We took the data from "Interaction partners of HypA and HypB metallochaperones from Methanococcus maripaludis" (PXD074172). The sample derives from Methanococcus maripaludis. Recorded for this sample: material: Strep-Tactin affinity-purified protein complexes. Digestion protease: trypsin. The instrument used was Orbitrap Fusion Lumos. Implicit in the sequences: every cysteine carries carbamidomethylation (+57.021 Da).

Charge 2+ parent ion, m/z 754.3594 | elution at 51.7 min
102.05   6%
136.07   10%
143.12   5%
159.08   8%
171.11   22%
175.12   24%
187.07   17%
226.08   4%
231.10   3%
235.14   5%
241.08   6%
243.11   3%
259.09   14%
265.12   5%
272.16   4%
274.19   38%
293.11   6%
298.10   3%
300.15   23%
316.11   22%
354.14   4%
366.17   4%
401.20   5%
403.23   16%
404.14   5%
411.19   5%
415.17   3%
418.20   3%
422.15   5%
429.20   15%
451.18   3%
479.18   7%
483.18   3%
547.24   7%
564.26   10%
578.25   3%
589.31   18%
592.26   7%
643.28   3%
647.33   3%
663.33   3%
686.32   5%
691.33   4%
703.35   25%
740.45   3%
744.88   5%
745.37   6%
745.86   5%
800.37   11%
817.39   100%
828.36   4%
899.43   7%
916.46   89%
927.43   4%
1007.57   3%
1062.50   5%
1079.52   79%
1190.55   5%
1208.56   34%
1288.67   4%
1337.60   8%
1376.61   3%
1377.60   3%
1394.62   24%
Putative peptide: LGEEYVNNWEVR (0.99)
Mods: none
Molecular formula: C67H98N18O22
Intensity explained: 90%
Bond coverage: 11 of 11
Residues the ladder does not order: none
Peak annotations:
102.05   6% "imm. E"
136.07   10% "imm. Y"
143.12   5% "a2"
159.08   8% "internal GE-CO"
171.11   22% "b2"
175.12   24% "y1"
187.07   17% "internal GE"
226.08   4% "n/a"
231.10   3% "internal EE-CO"
235.14   5% "n/a"
241.08   6% "internal EE-H2O"
243.11   3% "n/a"
259.09   14% "internal EE"
265.12   5% "internal EY-CO"
272.16   4% "a3"
274.19   38% "y2"
293.11   6% "internal EY"
298.10   3% "internal GEE-H2O"
300.15   23% "b3"
316.11   22% "internal GEE"
354.14   4% "n/a"
366.17   4% "n/a"
401.20   5% "a4"
403.23   16% "y3"
404.14   5% "internal EEY-H2O"
411.19   5% "b4-H2O"
415.17   3% "internal NNW"
418.20   3% "n/a"
422.15   5% "internal EEY"
429.20   15% "b4"
451.18   3% "n/a"
479.18   7% "internal GEEY"
483.18   3% "n/a"
547.24   7% "n/a"
564.26   10% "a5"
578.25   3% "n/a"
589.31   18% "y4"
592.26   7% "b5"
643.28   3% "n/a"
647.33   3% "n/a"
663.33   3% "a6"
686.32   5% "y5-NH3"
691.33   4% "b6"
703.35   25% "y5"
740.45   3% "n/a"
744.88   5% "n/a"
745.37   6% "n/a"
745.86   5% "n/a"
800.37   11% "y6-NH3"
817.39   100% "y6"
828.36   4% "n/a"
899.43   7% "y7-NH3"
916.46   89% "y7"
927.43   4% "n/a"
1007.57   3% "n/a"
1062.50   5% "y8-NH3"
1079.52   79% "y8"
1190.55   5% "y9-H2O"
1208.56   34% "y9"
1288.67   4% "n/a"
1337.60   8% "y10"
1376.61   3% "y11-H2O"
1377.60   3% "y11-NH3"
1394.62   24% "y11"